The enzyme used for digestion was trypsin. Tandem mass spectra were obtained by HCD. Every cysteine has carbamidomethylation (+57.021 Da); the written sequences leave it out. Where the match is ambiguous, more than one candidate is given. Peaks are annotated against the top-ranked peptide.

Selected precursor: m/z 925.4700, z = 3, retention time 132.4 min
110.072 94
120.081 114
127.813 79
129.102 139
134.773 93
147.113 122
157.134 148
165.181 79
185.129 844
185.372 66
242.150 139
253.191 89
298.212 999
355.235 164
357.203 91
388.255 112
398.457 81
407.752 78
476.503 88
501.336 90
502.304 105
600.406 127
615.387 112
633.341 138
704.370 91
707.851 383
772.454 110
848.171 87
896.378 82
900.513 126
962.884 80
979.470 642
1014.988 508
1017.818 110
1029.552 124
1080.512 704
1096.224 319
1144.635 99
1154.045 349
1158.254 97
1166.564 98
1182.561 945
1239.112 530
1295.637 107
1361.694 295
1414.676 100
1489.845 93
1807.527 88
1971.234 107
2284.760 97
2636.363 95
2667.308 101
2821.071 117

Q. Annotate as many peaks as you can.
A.
- 298.212: b3
- 1182.561: y21(2+)
- 185.129: b2
- 1080.512: y19(2+)
- 979.470: y17(2+)
- 1239.112: y22(2+)
- 1014.988: y18(2+)
- 707.851: y12(2+)
- 1154.045: y20(2+)
- 355.235: int. IQI
- 157.134: a2
- 129.102: y1-H2O
- 242.150: int. IQ
- 600.406: y5
- 900.513: y8
- 1029.552: y9
- 147.113: y1
- 120.081: imm. F
- 615.387: b6
- 388.255: y3
- 772.454: y7
- 1295.637: y23(2+)
- 501.336: y4

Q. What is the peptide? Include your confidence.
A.
1. ALILGFMAGSRENPCQEQGDVIQIK (very high, 99%)

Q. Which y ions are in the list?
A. y1, y3, y4, y5, y7, y8, y9, y12, y17, y18, y19, y20, y21, y22 and y23.

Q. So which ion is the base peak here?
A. m/z 298.212 is identified as b3, representing the first 3 residues (ALI), charge 1+.

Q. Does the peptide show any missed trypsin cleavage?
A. Yes, 1; the enzyme did not cut after R11.